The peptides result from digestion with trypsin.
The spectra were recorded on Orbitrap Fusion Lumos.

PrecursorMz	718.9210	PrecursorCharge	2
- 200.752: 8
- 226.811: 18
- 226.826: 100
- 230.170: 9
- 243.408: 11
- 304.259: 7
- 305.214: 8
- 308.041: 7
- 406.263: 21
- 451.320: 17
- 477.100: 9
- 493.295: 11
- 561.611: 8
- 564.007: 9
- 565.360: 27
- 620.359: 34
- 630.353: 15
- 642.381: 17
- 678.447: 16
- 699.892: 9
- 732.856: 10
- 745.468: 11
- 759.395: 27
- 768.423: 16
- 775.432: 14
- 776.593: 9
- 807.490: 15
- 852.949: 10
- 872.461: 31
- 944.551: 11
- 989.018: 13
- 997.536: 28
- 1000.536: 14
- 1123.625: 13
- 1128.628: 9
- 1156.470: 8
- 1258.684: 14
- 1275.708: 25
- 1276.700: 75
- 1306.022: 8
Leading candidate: (tmtpro)-TSHEINK(tmtpro), probability 99%
Formula: C50[13C]14H107N13[15N]4O19
Calculated monoisotopic mass: 1435.8280 Da
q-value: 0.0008
Precursor neutral mass: 1435.827 Da
Annotation: {"305.214": "cleaved tag", "406.263": "b1", "451.320": "y1", "493.295": "b2", "565.360": "y2", "630.353": "b3", "678.447": "y3", "759.395": "b4", "807.490": "y4", "944.551": "y5"}